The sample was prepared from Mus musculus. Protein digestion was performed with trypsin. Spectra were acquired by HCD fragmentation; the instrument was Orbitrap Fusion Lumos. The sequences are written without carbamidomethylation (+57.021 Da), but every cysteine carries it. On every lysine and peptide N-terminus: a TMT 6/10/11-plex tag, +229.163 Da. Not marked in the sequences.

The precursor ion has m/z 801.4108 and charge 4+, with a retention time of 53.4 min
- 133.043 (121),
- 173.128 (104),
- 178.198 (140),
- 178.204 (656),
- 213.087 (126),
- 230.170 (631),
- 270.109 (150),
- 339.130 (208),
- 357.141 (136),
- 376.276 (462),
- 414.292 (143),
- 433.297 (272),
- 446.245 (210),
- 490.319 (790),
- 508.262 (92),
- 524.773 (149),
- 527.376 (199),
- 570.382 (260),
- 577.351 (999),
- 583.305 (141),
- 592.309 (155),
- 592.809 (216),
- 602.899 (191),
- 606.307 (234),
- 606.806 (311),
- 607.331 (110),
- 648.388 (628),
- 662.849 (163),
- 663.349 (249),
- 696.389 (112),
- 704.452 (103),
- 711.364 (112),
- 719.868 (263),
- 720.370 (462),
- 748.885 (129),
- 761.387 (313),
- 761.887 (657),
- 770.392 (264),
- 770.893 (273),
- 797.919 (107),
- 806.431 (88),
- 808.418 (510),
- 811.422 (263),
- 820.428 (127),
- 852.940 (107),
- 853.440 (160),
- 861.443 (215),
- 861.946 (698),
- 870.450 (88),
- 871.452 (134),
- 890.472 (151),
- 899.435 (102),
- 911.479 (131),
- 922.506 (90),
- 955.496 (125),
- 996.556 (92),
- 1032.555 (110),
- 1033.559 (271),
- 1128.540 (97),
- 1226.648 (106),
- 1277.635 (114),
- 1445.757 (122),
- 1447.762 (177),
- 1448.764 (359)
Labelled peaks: 376.28 = y1, 433.30 = y2, 490.32 = y3, 577.35 = y4, 648.39 = y5, 808.42 = y6, 1277.64 = y11, 446.25 = b2, 583.31 = b3, 696.39 = b4, 890.47 = b6, 524.77 = b8 2+, 606.31 = b9 2+, 662.85 = b10 2+, 719.87 = b11 2+, 770.39 = b12 2+, 870.45 = b14 2+, 761.39 = b20 3+, 861.44 = b14-H2O 2+, 911.48 = b15-NH3 2+, 213.09 = PD internal, 270.11 = PDG internal, 357.14 = SPDG internal, 133.04 = imm C(cam), 230.17 = cleaved tag, 606.81 = b9 2+ 13C, 663.35 = b10 2+ 13C, 770.89 = b12 2+ 13C
Potential peptides:
#1 TN[Deamidated]HIGHTGYLNTVTVSPDGSLCASGGK [0.98]
Chemical formula: C131[13C]8H222N36[15N]2O46S | Mass error: +0.3 ppm | Matched intensity: 53% | Cleavages seen: 18 of 26 | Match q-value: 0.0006 | Protein match: Small ribosomal subunit protein RACK1 (Rack1, P68040) | Protein's organism: Mus musculus | Residues whose order the peaks leave open: T1-N2, G5-H6, T7-G8, V13-T14, V15-S16, P17-S20